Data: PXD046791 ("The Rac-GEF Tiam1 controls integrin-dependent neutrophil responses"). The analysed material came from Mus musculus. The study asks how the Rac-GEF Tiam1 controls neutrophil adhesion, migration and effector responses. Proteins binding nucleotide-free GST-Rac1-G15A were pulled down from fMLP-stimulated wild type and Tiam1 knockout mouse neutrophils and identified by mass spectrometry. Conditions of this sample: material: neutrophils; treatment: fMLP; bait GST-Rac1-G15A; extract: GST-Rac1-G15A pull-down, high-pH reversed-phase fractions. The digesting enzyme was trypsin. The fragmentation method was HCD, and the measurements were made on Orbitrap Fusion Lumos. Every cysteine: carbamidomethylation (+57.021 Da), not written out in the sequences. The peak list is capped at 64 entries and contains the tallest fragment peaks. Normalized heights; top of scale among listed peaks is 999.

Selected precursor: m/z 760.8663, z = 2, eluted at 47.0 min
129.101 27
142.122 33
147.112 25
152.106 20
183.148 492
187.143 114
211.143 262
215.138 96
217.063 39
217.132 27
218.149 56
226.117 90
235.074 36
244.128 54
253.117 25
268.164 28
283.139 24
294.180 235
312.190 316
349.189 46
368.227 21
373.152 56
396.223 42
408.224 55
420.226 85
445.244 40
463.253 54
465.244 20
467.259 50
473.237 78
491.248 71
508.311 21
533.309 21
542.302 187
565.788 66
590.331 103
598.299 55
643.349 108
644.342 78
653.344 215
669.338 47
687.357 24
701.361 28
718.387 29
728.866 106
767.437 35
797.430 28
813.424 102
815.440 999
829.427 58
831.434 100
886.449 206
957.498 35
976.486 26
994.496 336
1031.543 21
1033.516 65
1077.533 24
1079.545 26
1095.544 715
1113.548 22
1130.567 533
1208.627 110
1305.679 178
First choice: GVSM(+15.99)PFGWTPGVNR (secure, 99%)
Elemental formula: C68H101N19O19S; Precursor error: -4.0 ppm; Stretches of unproven order: G1-S3, P10-R14
Annotated peaks: 129.101: a2; 226.117: b3-H2O; 244.128: b3; 373.152: b4-H2O; 542.302: y5; 565.788: y10^2+; 643.349: y6; 728.866: precursor-CH4SO^2+; 829.427: y7; 886.449: y8; 1033.516: y9; 1113.548: y10-NH3; 1130.567: y10